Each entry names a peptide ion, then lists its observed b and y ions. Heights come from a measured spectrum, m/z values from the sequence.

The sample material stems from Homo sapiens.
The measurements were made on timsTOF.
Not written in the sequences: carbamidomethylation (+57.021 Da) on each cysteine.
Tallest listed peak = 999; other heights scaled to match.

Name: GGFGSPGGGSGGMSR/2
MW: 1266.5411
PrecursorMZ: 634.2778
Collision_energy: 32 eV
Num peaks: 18
262.119 285 b3+
262.151 247 y2+
319.140 266 b4+
393.191 326 y3+
406.172 207 b5+
450.213 132 y4+
507.234 216 y5+
560.246 423 b7+
594.266 169 y6+
617.268 558 b8+
651.288 288 y7+
708.309 282 y8+
765.331 175 y9+
862.384 999 y10+
949.416 316 y11+
1006.405 204 b13+
1006.437 482 y12+
1153.505 103 y13+

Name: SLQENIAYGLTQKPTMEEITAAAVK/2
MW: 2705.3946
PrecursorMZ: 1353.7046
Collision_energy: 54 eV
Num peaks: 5
388.255 999 y4+
756.389 279 b7+
919.452 488 b8+
1089.557 779 b10+
1260.650 813 y12+

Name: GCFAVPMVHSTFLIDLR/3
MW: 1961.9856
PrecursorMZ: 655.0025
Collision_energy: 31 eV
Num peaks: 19
218.059 165 b2+
288.203 201 y2+
365.128 168 b3+
403.230 174 y3+
436.165 145 b4+
535.233 249 b5+
551.306 157 y9++
629.398 67 y5+
666.361 147 y11++
714.887 999 y12++
763.327 109 b7+
764.421 245 y13++
776.466 274 y6+
799.940 132 y14++
873.474 410 y15++
877.514 84 y7+
964.546 115 y8+
1101.605 63 y9+
1428.767 55 y12+

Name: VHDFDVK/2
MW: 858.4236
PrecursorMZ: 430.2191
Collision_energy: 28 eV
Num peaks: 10
237.135 381 b2+
246.181 872 y2+
352.162 439 b3+
361.208 999 y3+
499.230 751 b4+
508.277 347 y4+
614.257 762 b5+
623.304 849 y5+
713.325 266 b6+
760.362 260 y6+

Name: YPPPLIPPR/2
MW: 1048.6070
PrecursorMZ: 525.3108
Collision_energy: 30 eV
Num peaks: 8
272.172 488 y2+
358.176 302 b3+
369.224 523 y3+
482.309 569 y4+
595.393 511 y5+
692.445 325 y6+
789.498 999 y7+
886.551 192 y8+

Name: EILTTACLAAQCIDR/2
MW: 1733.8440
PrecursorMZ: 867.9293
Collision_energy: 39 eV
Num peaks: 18
243.134 999 b2+
290.146 291 y2+
356.218 303 b3+
457.266 406 b4+
558.313 357 b5+
563.261 630 y4+
629.350 363 b6+
691.319 188 y5+
762.356 472 y6+
789.381 309 b7+
833.393 466 y7+
902.465 406 b8+
946.477 363 y8+
973.502 557 b9+
1106.508 327 y9+
1177.545 236 y10+
1278.593 460 y11+
1379.641 406 y12+

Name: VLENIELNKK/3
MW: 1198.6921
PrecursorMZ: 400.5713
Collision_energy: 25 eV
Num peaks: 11
372.734 638 y6++
389.251 292 y3+
456.245 169 b4+
494.277 192 y8++
502.335 580 y4+
550.819 265 y9++
569.329 258 b5+
631.377 999 y5+
744.461 515 y6+
858.504 169 y7+
987.547 284 y8+

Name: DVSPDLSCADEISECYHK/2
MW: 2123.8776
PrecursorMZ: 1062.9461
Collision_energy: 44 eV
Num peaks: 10
514.214 505 b5+
627.298 341 b6+
736.308 681 y5+
823.340 705 y6+
874.361 494 b8+
936.424 317 y7+
1065.467 529 y8+
1251.531 752 y10+
1302.552 999 b12+
1611.678 447 y13+

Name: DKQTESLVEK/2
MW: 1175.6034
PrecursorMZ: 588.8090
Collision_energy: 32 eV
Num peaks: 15
244.129 760 b2+
276.155 999 y2+
372.188 434 b3+
375.224 536 y3+
473.235 796 b4+
488.308 984 y4+
575.340 369 y5+
602.278 311 b5+
689.310 637 b6+
704.383 890 y6+
802.394 268 b7+
805.430 290 y7+
901.463 311 b8+
933.489 803 y8+
1030.505 340 b9+